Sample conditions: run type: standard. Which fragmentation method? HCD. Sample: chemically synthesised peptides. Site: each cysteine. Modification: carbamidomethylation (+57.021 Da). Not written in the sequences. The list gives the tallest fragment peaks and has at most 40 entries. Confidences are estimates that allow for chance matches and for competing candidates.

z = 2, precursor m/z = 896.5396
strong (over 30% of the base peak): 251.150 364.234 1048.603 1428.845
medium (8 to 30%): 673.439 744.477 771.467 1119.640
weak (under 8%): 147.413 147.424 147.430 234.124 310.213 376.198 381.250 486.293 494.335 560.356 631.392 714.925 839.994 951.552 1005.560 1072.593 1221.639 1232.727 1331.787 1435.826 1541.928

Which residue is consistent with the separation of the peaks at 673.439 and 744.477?
The residue mass of alanine (A) is 71.037, which matches the gap of 71.038.

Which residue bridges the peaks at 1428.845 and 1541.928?
Difference 113.083, in line with leucine or isoleucine (L/I) (residue mass 113.084).

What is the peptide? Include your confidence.
LHIPVIAPPPSLAEPLK [99%]

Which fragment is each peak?
486.293 = y4; 951.552 = y9; 1048.603 = y10; 1119.640 = y11; 1232.727 = y12; 1331.787 = y13; 1428.845 = y14; 714.925 = y14^2; 1541.928 = y15; 771.467 = y15^2; 839.994 = y16^2; 251.150 = b2; 364.234 = b3; 560.356 = b5; 673.439 = b6; 744.477 = b7; 1435.826 = b14; 310.213 = internal-IPV; 381.250 = internal-PVIA

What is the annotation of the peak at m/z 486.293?
The signal at m/z 486.293 corresponds to y4, namely the last 4 residues (EPLK), charge 1+.

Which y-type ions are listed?
y4, y9, y10, y11, y12, y13, y14, y15 and y16.

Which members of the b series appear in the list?
b2, b3, b5, b6, b7 and b14.

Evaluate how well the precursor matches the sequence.
Since the calculated m/z is 896.5402, the error works out to -0.7 ppm.